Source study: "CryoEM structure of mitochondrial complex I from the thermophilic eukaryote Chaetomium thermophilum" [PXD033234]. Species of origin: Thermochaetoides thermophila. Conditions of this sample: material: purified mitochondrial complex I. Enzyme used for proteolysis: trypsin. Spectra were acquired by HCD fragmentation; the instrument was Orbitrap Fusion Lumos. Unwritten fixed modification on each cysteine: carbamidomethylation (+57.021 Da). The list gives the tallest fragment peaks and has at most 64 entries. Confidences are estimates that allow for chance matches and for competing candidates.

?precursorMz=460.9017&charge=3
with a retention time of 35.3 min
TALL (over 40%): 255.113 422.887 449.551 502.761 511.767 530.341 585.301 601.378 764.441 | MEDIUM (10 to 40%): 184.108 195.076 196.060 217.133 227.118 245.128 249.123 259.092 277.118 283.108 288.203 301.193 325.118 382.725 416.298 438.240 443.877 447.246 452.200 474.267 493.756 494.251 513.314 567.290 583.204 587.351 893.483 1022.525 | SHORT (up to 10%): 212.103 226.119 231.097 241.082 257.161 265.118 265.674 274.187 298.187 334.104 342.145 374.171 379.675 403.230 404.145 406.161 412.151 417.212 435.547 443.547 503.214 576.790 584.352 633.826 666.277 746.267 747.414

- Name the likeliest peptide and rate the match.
  NPFEEYANKLR (0.99)

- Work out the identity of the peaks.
  y2+ at 288.20, y3+ at 416.30, y4+ at 530.34, y4++ at 265.67, y5+ at 601.38, y5++ at 301.19, y6+ at 764.44, y6++ at 382.73, y7+ at 893.48, y7++ at 447.25, y8+ at 1022.53, y8++ at 511.77, y9++ at 585.30, y10++ at 633.83, y10+++ at 422.89, b2+ at 212.10, y4-NH3+ at 513.31, y4-NH3++ at 257.16, y5-NH3+ at 584.35, y6-NH3+ at 747.41, y7-H2O++ at 438.24, y8-H2O++ at 502.76, y9-NH3++ at 576.79, b2-NH3+ at 195.08, b3-NH3+ at 342.15, a2+ at 184.11, int(PF-CO) at 217.13, int(EE-CO) at 231.10, int(EE-H2O) at 241.08, int(PF) at 245.13, int(FE-CO) at 249.12, int(EE) at 259.09, int(FE) at 277.12, int(PFE) at 374.17, int(FEE) at 406.16, int(PFEE) at 503.21, int(PFEEY) at 666.28